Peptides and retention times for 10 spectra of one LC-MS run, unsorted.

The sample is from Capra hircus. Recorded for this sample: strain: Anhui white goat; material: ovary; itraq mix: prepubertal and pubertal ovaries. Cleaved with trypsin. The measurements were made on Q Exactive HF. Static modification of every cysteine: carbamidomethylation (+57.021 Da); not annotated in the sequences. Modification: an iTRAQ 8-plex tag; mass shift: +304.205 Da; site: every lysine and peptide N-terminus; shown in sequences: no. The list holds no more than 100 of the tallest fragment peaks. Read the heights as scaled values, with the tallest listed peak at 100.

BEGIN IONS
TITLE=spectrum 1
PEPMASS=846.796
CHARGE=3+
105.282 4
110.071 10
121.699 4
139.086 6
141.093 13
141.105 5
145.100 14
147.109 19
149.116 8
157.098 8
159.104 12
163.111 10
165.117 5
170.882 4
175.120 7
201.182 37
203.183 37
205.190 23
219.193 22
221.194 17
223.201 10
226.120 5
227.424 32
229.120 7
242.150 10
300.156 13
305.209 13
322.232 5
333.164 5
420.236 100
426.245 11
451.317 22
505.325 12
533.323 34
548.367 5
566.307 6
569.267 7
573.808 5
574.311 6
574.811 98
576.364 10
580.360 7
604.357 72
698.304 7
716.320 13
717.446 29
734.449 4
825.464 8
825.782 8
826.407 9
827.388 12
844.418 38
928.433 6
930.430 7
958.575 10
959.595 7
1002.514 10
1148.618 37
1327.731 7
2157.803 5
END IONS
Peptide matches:
- DLAIQLGM(ox)LDPAERDEK	0.99
Fragment matches: y_1 (451.317) | y_2 (580.360) | y_4++ (426.245) | y_7 (1148.618) | y_7++ (574.811) | b_1 (420.236) | b_2 (533.323) | b_3 (604.357) | b_4 (717.446) | b_6 (958.575) | y_7-NH3++ (566.307) | a_2 (505.325) | a_3 (576.364) | precursor-CH4SO+++ (825.464) | int. IQ (242.150) | int. PAERD (569.267) | int. PAERDE (698.304) | cleaved tag (305.209)
Eluted at 46.4 min

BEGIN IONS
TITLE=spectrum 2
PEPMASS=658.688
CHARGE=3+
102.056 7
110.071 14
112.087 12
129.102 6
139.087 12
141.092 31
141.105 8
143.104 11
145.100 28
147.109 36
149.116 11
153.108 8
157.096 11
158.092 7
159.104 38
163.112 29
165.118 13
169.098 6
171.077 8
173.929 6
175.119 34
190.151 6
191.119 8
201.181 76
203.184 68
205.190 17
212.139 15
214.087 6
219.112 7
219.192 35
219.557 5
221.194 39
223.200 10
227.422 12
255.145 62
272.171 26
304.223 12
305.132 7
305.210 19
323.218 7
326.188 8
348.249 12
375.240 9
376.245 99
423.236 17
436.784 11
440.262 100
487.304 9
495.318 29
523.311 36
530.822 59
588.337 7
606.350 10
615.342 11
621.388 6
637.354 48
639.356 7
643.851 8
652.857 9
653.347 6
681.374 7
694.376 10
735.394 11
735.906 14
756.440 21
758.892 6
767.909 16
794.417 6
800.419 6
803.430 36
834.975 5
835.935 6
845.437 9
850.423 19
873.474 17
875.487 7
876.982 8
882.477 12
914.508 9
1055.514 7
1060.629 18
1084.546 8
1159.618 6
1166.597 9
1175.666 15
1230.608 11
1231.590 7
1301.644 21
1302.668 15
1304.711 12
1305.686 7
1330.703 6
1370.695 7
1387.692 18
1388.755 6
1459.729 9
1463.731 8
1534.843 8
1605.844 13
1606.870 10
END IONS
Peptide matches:
- AFM(ox)EDSTKPAPR	0.99
Fragment matches: y_1 (175.119) | y_2 (272.171) | y_4 (440.262) | y_5++ (436.784) | y_6++ (487.304) | y_7 (1060.629) | y_7++ (530.822) | y_8 (1175.666) | y_8++ (588.337) | y_9 (1304.711) | y_9++ (652.857) | b_1 (376.245) | b_2 (523.311) | b_8++ (767.909) | y_1-NH3 (158.092) | y_2-NH3 (255.145) | y_3-NH3 (326.188) | y_4-NH3 (423.236) | y_9-H2O++ (643.851) | b_3-CH4SO (606.350) | b_4-CH4SO (735.394) | b_5-CH4SO (850.423) | b_8-H2O++ (758.892) | a_1 (348.249) | a_2 (495.318) | precursor-CH4SO+++ (637.354) | int. STK (621.388) | E immonium (102.056) | R-NH3 immonium (112.087) | cleaved tag (305.210)
Eluted at 26.5 min

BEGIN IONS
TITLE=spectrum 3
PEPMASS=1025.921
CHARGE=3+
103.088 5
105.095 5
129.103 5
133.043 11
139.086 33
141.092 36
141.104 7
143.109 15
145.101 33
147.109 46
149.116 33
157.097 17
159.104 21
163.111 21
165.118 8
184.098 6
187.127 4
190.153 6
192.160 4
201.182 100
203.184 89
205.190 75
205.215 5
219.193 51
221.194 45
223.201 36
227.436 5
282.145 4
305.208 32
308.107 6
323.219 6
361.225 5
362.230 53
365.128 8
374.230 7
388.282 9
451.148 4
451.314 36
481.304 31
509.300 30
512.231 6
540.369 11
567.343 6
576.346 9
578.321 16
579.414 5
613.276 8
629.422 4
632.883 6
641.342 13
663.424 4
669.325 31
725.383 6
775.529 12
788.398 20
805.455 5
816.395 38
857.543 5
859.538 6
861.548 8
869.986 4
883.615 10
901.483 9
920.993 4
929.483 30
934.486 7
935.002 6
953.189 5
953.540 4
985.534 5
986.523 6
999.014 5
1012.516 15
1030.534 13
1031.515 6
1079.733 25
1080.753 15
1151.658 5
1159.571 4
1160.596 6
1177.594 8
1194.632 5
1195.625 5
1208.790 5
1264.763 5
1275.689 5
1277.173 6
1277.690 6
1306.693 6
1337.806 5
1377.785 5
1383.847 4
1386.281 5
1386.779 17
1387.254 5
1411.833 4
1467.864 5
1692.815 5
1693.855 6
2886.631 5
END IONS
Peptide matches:
- GFCFITFKEEEPVKK	0.99
Fragment matches: y_1 (451.314) | y_2 (883.615) | y_4 (1079.733) | y_4++ (540.369) | y_5 (1208.790) | y_6 (1337.806) | b_1 (362.230) | b_2 (509.300) | b_3 (669.325) | b_4 (816.395) | b_5 (929.483) | b_6 (1030.534) | b_7 (1177.594) | b_8++ (805.455) | b_9++ (869.986) | b_10++ (934.486) | b_11++ (999.014) | b_6-H2O (1012.516) | b_7-H2O (1159.571) | a_2 (481.304) | a_3 (641.342) | a_4 (788.398) | a_5 (901.483) | int. PVK (629.422) | C(cam) immonium (133.043) | cleaved tag (305.208)
Eluted at 44.0 min

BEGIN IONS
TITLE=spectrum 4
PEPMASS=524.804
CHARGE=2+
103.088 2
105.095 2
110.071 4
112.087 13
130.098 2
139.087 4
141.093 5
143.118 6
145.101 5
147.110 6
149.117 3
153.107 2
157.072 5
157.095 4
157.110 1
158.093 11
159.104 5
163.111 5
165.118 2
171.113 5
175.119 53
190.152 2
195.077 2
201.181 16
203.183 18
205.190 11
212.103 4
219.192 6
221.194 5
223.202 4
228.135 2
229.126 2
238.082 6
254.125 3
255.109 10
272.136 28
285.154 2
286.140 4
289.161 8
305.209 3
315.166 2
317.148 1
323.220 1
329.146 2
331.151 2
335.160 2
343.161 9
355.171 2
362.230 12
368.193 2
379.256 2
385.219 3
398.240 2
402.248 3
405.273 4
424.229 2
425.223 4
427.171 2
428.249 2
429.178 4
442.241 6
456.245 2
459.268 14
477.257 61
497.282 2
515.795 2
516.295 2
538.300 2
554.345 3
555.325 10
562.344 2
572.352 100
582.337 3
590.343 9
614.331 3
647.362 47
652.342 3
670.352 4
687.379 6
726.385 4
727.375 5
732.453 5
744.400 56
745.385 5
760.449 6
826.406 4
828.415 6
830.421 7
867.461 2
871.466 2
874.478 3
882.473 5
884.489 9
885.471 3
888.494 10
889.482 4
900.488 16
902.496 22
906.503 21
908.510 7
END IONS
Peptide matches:
- GDIGINR	0.99
Fragment matches: y_1 (175.119) | y_2 (289.161) | y_3 (402.248) | y_4 (459.268) | y_5 (572.352) | y_6 (687.379) | b_1 (362.230) | b_2 (477.257) | b_3 (590.343) | b_4 (647.362) | b_5 (760.449) | b_6 (874.478) | y_1-NH3 (158.093) | y_2-NH3 (272.136) | y_3-NH3 (385.219) | y_4-NH3 (442.241) | y_5-NH3 (555.325) | y_6-NH3 (670.352) | a_3 (562.344) | a_5 (732.453) | precursor-H2O++ (515.795) | precursor-NH3++ (516.295) | int. IG-CO (143.118) | int. IG (171.113) | int. IN (228.135) | int. GIN (285.154) | int. DIG (286.140) | int. IGIN (398.240) | R-NH3 immonium (112.087) | cleaved tag (305.209)
Eluted at 25.9 min

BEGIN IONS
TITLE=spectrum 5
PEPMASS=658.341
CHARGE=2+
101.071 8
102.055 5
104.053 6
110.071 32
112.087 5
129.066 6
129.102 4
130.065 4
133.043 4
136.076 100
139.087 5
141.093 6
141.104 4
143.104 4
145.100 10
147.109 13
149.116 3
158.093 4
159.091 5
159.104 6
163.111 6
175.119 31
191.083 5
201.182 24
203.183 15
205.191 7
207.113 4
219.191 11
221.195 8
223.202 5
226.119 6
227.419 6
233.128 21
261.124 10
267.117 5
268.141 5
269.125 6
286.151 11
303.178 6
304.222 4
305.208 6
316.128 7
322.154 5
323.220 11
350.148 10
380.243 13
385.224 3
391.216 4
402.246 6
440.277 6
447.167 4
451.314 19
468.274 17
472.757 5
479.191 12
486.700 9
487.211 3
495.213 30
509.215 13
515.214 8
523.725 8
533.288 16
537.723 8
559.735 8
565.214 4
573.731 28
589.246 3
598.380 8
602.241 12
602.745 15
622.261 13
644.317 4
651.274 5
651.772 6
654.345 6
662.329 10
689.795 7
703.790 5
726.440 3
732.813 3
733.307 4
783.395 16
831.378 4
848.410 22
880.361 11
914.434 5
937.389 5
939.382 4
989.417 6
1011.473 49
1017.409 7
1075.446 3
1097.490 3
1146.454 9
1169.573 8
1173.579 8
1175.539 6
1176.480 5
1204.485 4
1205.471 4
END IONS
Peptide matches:
- YWEMVQR	0.99
Fragment matches: y_1 (175.119) | y_2 (303.178) | y_3 (402.246) | y_4 (533.288) | y_5 (662.329) | y_6 (848.410) | b_1 (468.274) | b_2 (654.345) | b_3 (783.395) | b_4 (914.434) | y_1-NH3 (158.093) | y_2-NH3 (286.151) | y_3-NH3 (385.224) | y_5-H2O (644.317) | y_6-NH3 (831.378) | a_1 (440.277) | int. WEM (447.167) | Q immonium (101.071) | E immonium (102.055) | M immonium (104.053) | R-NH3 immonium (112.087) | Y immonium (136.076) | W immonium (159.091)
Eluted at 41.4 min

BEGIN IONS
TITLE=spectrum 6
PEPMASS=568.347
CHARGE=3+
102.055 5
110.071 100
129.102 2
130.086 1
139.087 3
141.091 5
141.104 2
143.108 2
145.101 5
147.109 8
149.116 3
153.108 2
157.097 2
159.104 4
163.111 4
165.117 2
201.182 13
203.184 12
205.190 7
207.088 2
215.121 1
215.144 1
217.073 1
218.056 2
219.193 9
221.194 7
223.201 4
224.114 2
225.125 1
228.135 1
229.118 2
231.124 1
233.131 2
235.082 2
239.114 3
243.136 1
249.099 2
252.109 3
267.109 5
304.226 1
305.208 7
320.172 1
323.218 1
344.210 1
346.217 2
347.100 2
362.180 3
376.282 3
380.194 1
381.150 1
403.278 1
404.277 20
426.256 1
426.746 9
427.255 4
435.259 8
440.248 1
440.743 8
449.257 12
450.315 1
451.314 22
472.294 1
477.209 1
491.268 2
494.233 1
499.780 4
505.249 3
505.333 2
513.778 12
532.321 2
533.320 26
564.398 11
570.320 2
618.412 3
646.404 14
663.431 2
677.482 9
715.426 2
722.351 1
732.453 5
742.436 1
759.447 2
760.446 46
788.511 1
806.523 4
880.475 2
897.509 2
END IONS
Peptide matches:
- VELNHELIK	0.99
Fragment matches: y_1 (451.314) | y_2 (564.398) | y_3 (677.482) | y_4 (806.523) | y_5++ (472.294) | b_1 (404.277) | b_2 (533.320) | b_3 (646.404) | b_4 (760.446) | b_5 (897.509) | b_5++ (449.257) | b_6++ (513.778) | b_7++ (570.320) | y_4-H2O (788.511) | b_4-H2O (742.436) | b_5-NH3 (880.475) | b_5-H2O++ (440.248) | b_5-NH3++ (440.743) | a_1 (376.282) | a_3 (618.412) | a_4 (732.453) | int. NH-CO (224.114) | int. LN (228.135) | int. HE-CO (239.114) | int. NH (252.109) | int. HE (267.109) | int. HEL-H2O (362.180) | int. HEL (380.194) | int. NHE (381.150) | int. ELNH (494.233) | E immonium (102.055) | H immonium (110.071) | cleaved tag (305.208)
Eluted at 35.6 min

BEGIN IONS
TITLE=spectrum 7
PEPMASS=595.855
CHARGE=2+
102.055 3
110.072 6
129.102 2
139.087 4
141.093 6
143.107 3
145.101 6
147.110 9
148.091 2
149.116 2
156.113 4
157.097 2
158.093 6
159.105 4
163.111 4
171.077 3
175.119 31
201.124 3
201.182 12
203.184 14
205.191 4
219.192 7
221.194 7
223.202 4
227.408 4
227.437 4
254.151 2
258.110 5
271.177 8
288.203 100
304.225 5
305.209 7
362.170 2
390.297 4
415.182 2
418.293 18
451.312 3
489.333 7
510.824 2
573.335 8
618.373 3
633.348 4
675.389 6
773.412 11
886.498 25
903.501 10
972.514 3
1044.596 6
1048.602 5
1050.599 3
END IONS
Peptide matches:
- LAEGLDIR	0.95
Fragment matches: y_1 (175.119) | y_2 (288.203) | y_5 (573.335) | y_7 (773.412) | b_1 (418.293) | b_2 (489.333) | b_3 (618.373) | b_4 (675.389) | b_6 (903.501) | y_1-NH3 (158.093) | y_2-NH3 (271.177) | a_1 (390.297) | int. EGLD (415.182) | E immonium (102.055) | cleaved tag (305.209)
Eluted at 42.4 min

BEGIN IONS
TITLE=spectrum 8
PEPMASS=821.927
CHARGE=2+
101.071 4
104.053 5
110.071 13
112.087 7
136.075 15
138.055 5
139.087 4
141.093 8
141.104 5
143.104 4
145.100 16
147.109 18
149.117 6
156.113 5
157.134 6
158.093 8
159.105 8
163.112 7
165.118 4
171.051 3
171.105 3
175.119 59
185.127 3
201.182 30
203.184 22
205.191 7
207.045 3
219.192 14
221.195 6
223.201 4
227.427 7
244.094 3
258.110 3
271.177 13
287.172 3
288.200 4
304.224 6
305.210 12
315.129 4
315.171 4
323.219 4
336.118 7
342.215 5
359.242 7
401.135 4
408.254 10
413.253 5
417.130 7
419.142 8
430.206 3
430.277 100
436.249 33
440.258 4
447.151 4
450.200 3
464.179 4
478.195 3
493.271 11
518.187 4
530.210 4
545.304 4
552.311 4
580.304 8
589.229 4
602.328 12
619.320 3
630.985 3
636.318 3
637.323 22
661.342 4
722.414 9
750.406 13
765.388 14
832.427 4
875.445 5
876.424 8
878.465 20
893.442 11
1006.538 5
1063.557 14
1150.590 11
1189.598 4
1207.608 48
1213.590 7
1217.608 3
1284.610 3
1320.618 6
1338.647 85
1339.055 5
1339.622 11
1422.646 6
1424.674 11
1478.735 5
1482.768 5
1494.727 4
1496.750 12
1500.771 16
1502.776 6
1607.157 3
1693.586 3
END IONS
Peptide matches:
- MGSGIQYGDAALR	0.99
Fragment matches: y_1 (175.119) | y_2 (288.200) | y_3 (359.242) | y_4 (430.277) | y_5 (545.304) | y_6 (602.328) | y_7 (765.388) | y_8 (893.442) | y_9 (1006.538) | y_10 (1063.557) | y_11 (1150.590) | y_12 (1207.608) | b_1 (436.249) | b_2 (493.271) | b_3 (580.304) | b_4 (637.323) | b_5 (750.406) | b_6 (878.465) | b_9 (1213.590) | b_10 (1284.610) | y_1-NH3 (158.093) | y_2-NH3 (271.177) | y_3-NH3 (342.215) | y_4-NH3 (413.253) | y_8-H2O (875.445) | y_8-NH3 (876.424) | y_12-H2O (1189.598) | b_4-H2O (619.320) | b_11-NH3 (1338.647) | a_1 (408.254) | a_3 (552.311) | a_5 (722.414) | int. AL-CO (157.134) | int. AL (185.127) | int. GDA (244.094) | int. DAA (258.110) | int. GDAA (315.129) | int. YGD (336.118) | int. QYGD (464.179) | Q immonium (101.071) | M immonium (104.053) | R-NH3 immonium (112.087) | Y immonium (136.075) | cleaved tag (305.210)
Eluted at 38.6 min

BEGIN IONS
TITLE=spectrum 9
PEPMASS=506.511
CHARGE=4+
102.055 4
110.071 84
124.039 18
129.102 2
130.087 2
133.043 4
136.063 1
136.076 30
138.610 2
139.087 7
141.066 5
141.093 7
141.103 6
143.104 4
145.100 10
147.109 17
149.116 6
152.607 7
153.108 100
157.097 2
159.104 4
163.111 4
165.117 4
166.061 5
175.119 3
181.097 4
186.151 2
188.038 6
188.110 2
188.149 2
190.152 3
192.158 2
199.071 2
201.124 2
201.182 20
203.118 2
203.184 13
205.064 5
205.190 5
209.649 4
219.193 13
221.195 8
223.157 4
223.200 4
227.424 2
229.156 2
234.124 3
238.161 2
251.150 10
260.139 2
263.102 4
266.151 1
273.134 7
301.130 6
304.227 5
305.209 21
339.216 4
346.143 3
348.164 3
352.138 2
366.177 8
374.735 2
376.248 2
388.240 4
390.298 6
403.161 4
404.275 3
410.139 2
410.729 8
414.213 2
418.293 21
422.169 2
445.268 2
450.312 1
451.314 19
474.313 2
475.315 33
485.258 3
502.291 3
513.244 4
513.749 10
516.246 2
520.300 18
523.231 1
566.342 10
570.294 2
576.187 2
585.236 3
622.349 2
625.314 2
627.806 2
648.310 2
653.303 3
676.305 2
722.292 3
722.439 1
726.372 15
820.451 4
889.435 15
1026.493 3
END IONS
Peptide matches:
- LGM(ox)FDLHYCDK	0.99
Fragment matches: y_1 (451.314) | y_2 (566.342) | y_3 (726.372) | y_4 (889.435) | y_5 (1026.493) | y_5++ (513.749) | y_6++ (570.294) | y_7++ (627.806) | b_1 (418.293) | b_2 (475.315) | b_3 (622.349) | b_5-CH4SO (820.451) | a_1 (390.298) | int. DLH (366.177) | int. M(ox)FD (410.139) | int. LHY (414.213) | int. FDLH (513.244) | int. HYCD (576.187) | H immonium (110.071) | C(cam) immonium (133.043) | Y immonium (136.076) | cleaved tag (305.209)
Eluted at 42.2 min

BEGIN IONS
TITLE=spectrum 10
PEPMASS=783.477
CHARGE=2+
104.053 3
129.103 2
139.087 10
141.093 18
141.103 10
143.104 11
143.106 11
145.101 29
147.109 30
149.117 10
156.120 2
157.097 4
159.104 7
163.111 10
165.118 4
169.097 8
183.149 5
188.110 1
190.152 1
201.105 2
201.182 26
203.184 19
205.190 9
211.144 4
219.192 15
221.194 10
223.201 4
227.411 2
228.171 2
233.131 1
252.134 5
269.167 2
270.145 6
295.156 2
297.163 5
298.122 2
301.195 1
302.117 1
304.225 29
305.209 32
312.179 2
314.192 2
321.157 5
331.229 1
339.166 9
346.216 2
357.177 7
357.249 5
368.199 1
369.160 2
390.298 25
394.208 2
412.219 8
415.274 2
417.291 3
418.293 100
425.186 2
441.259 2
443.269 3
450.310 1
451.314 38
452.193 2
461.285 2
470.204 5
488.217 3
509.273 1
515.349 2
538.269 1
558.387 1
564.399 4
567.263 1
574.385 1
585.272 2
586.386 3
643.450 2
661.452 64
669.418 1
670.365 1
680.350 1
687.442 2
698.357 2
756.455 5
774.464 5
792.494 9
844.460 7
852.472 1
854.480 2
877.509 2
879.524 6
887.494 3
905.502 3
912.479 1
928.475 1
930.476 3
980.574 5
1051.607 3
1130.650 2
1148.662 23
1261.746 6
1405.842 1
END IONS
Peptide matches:
- LPATSMPLK	0.99
Fragment matches: y_1 (451.314) | y_2 (564.399) | y_3 (661.452) | y_4 (792.494) | y_5 (879.524) | y_6 (980.574) | y_7 (1051.607) | y_8 (1148.662) | b_1 (418.293) | b_2 (515.349) | b_3 (586.386) | b_5 (774.464) | b_6 (905.502) | y_8-H2O (1130.650) | b_4-H2O (669.418) | b_5-H2O (756.455) | b_6-H2O (887.494) | a_1 (390.298) | a_3 (558.387) | a_6 (877.509) | int. PA-CO (141.103) | int. PA (169.097) | int. PL-CO (183.149) | int. PL (211.144) | int. PAT-H2O (252.134) | int. PAT (270.145) | int. PATS (357.177) | int. PATSM (488.217) | int. PATSMP (585.272) | M immonium (104.053)
Eluted at 41.6 min